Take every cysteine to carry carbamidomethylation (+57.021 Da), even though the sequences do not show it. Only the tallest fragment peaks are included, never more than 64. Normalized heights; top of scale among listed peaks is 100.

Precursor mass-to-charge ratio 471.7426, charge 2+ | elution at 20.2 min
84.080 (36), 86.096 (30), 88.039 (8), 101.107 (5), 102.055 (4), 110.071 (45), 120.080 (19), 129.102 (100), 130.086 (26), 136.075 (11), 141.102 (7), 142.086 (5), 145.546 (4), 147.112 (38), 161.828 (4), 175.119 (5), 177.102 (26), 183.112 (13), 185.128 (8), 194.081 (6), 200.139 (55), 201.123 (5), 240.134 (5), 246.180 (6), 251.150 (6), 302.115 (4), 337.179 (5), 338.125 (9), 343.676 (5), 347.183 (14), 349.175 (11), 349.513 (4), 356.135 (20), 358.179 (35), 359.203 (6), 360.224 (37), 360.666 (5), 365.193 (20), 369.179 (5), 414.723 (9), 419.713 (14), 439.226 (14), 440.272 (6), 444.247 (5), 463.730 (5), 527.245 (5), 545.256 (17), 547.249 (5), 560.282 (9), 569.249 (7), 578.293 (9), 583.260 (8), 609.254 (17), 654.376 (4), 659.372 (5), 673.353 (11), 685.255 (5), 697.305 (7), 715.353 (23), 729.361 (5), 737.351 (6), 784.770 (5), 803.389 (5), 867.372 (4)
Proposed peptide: NLHW[+31.9898]NVK - 90%
Monoisotopic mass: 941.4719 Da | Precursor mass error: -1.3 ppm | Share of listed intensity explained: 63% | Measured neutral mass: 941.471 Da | Stretches of unproven order: none
Identified fragments: 84.080 imm(K-NH3), 86.096 imm(L/I), 101.107 imm(K), 110.071 imm(H), 129.102 y1-H2O, 130.086 y1-NH3, 147.112 y1, 200.139 a2, 246.180 y2, 251.150 internal-LH, 347.183 b3-H2O, 356.135 internal-HW[+31.9898], 358.179 y5^2+, 360.224 y3, 365.193 b3, 414.723 y6^2+, 560.282 y4-H2O, 569.249 internal-HW[+31.9898]NV, 578.293 y4, 583.260 b4, 697.305 b5, 715.353 y5

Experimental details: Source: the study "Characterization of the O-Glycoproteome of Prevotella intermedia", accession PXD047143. Sample species: Prevotella intermedia ATCC 25611 = DSM 20706. Sample conditions: strain: ATCC 25611. The peptides come from proteins digested with trypsin. Data were collected on Orbitrap Fusion Lumos.